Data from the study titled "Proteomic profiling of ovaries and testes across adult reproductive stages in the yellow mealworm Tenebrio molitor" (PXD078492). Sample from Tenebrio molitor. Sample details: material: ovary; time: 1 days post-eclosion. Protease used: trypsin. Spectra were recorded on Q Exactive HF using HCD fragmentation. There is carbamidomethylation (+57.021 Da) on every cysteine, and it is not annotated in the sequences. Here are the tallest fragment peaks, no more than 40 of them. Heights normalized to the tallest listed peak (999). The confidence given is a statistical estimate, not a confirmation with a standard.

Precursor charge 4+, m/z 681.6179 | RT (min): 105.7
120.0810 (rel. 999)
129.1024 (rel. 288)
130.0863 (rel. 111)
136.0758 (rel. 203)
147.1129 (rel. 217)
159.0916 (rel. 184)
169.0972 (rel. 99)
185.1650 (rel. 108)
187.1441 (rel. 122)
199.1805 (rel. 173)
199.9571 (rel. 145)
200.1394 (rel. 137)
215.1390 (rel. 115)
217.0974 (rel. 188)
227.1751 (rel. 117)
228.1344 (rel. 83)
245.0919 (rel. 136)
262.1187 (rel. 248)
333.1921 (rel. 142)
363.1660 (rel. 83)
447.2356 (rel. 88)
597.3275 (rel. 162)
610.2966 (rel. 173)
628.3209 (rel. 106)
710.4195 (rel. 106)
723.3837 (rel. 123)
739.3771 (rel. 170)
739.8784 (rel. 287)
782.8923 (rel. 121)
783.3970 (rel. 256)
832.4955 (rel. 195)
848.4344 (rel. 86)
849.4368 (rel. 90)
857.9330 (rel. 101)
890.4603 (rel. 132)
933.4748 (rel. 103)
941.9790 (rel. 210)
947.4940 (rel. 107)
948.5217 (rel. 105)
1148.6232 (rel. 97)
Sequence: LLESATIIPATNQIECHPYLAQLK (60%)
Neutral mass: 2722.442 Da
Marked peaks:
120.0810 (rel. 999) (?)
129.1024 (rel. 288) (y1-18)
130.0863 (rel. 111) (y1-17)
136.0758 (rel. 203) (Y immonium)
147.1129 (rel. 217) (y1)
159.0916 (rel. 184) (?)
169.0972 (rel. 99) (?)
185.1650 (rel. 108) (?)
187.1441 (rel. 122) (?)
199.1805 (rel. 173) (a2)
199.9571 (rel. 145) (?)
200.1394 (rel. 137) (?)
215.1390 (rel. 115) (?)
217.0974 (rel. 188) (?)
227.1751 (rel. 117) (b2)
228.1344 (rel. 83) (?)
245.0919 (rel. 136) (?)
262.1187 (rel. 248) (?)
333.1921 (rel. 142) (?)
363.1660 (rel. 83) (?)
447.2356 (rel. 88) (?)
597.3275 (rel. 162) (b6-18)
610.2966 (rel. 173) (?)
628.3209 (rel. 106) (y16^3)
710.4195 (rel. 106) (?)
723.3837 (rel. 123) (?)
739.3771 (rel. 170) (?)
739.8784 (rel. 287) (?)
782.8923 (rel. 121) (?)
783.3970 (rel. 256) (?)
832.4955 (rel. 195) (y7)
848.4344 (rel. 86) (?)
849.4368 (rel. 90) (?)
857.9330 (rel. 101) (y14^2)
890.4603 (rel. 132) (?)
933.4748 (rel. 103) (?)
941.9790 (rel. 210) (y16^2)
947.4940 (rel. 107) (?)
948.5217 (rel. 105) (?)
1148.6232 (rel. 97) (?)